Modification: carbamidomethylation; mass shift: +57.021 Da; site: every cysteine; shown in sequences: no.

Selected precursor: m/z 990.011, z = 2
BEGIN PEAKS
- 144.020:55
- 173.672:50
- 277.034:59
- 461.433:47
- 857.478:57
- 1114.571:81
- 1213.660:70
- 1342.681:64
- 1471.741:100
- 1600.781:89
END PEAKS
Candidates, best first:
- KIHEEEVQELQEQLAR - 90%
PTMs: none | Explained intensity: 69% | Bonds covered: 6 of 15 | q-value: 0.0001 | Protein: Glial fibrillary acidic protein (GFAP, A0ABI7WV05) | Protein positions: 202-217 | Observed mass: 1978.007 Da | Stretches of unproven order: K1-H3, Q8-E9, L10-R16
What each peak is: y7 (857.48), y9 (1114.57), y10 (1213.66), y11 (1342.68), y12 (1471.74), y13 (1600.78)

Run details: The sample was sourced from Felis catus. The sample: material: brain tissue; health: healthy. The peptides result from digestion with trypsin. How were the spectra acquired? On Q Exactive HF, using HCD.